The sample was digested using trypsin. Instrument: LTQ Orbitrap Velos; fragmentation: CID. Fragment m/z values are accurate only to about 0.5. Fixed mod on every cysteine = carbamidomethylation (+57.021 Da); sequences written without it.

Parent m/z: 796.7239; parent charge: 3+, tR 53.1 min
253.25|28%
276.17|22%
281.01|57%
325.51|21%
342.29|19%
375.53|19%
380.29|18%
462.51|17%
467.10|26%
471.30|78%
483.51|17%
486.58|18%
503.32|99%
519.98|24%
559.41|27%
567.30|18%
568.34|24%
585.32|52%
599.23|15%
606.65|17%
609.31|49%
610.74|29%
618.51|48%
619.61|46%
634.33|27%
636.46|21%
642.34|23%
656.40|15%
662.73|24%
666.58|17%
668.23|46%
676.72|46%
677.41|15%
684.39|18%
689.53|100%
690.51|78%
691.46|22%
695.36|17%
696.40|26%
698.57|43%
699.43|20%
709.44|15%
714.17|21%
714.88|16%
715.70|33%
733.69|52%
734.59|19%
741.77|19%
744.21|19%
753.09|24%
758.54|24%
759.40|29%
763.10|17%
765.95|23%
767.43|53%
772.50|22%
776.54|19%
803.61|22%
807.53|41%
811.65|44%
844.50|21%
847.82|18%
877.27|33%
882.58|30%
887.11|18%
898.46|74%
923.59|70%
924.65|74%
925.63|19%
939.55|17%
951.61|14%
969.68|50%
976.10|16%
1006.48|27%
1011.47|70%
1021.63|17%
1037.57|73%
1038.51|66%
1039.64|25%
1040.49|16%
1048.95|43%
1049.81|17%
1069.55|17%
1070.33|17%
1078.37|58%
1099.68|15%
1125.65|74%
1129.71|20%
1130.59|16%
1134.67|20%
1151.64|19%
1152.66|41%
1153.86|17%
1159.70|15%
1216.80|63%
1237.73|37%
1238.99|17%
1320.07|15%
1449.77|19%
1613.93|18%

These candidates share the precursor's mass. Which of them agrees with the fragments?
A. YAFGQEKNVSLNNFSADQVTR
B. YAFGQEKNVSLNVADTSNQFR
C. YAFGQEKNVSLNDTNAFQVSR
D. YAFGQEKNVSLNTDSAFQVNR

A, that is, YAFGQEKNVSLNNFSADQVTR. Count the b and y ions that match: 16 for A, 8 for B, 10 for C and 8 for D.

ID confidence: firm, 99%
Fragment matches:
276.17 y2
462.51 y8(2+)
503.32 y4
567.30 b5
618.51 y5
676.72 y12(2+) or b12(2+)
689.53 y6
696.40 b6
733.69 b13(2+)
759.40 y7-NH3
776.54 y7
923.59 y8
1037.57 y9 or b9
1151.64 y10
1237.73 b11